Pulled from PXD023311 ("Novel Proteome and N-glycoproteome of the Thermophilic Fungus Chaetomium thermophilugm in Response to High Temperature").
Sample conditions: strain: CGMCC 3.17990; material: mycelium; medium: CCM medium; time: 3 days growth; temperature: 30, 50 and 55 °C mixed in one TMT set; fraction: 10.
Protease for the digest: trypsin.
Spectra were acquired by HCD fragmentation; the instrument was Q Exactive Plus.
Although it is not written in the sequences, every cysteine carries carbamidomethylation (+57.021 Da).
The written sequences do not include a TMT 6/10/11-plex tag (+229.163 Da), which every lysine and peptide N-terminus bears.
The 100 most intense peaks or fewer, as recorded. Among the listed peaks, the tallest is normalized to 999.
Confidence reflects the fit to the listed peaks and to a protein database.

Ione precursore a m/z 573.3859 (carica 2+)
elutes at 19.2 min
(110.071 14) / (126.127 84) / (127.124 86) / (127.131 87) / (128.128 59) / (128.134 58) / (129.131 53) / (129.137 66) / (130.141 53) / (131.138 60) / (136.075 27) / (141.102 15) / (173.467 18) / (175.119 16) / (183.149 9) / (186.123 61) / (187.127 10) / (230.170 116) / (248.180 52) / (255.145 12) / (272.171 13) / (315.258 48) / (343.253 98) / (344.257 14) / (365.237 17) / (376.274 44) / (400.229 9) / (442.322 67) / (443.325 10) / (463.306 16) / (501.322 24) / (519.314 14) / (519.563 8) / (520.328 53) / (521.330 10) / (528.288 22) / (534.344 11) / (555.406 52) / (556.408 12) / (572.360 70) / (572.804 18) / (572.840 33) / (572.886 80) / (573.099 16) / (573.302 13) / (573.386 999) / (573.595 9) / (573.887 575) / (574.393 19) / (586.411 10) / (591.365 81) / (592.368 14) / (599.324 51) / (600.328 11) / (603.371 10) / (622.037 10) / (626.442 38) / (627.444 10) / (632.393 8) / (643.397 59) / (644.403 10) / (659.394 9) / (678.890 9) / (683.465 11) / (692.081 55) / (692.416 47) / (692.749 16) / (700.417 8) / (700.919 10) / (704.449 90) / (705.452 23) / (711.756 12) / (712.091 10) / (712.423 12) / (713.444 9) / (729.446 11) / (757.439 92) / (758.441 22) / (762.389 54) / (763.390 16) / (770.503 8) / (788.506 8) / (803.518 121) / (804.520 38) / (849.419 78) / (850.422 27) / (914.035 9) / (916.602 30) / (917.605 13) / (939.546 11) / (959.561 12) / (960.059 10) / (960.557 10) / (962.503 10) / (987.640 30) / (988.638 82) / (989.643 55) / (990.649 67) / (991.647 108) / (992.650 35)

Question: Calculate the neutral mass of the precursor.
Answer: 1144.757 Da; that is (m/z − 1.00728) times 2.

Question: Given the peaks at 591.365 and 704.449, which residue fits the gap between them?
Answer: The distance between the peaks is 113.084, which fits the residue mass of leucine or isoleucine (L/I), 113.084.

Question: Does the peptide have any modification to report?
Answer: No, nothing to report.

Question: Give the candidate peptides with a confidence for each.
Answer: IVLAGSK 99%

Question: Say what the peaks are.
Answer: [(126.127, "reporter"), (127.124, "reporter"), (127.131, "reporter"), (128.128, "reporter"), (128.134, "reporter"), (129.131, "reporter"), (129.137, "reporter"), (130.141, "reporter"), (131.138, "reporter"), (230.170, "whole tag"), (315.258, "a1"), (343.253, "b1"), (344.257, "b1 M+1"), (376.274, "y1"), (442.322, "b2"), (443.325, "b2 M+1"), (463.306, "y2"), (520.328, "y3"), (521.330, "y3 M+1"), (555.406, "b3"), (556.408, "b3 M+1"), (573.386, "p++"), (573.887, "p++ M+1"), (574.393, "p++ M+2"), (591.365, "y4"), (592.368, "y4 M+1"), (626.442, "b4"), (627.444, "b4 M+1"), (683.465, "b5"), (704.449, "y5"), (705.452, "y5 M+1"), (803.518, "y6"), (804.520, "y6 M+1")]

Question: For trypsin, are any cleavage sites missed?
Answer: No missed cleavages.

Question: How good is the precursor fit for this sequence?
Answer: The calculated m/z comes out at 573.3865, for an error of -1.1 ppm.

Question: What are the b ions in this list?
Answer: b1, b2, b3, b4 and b5.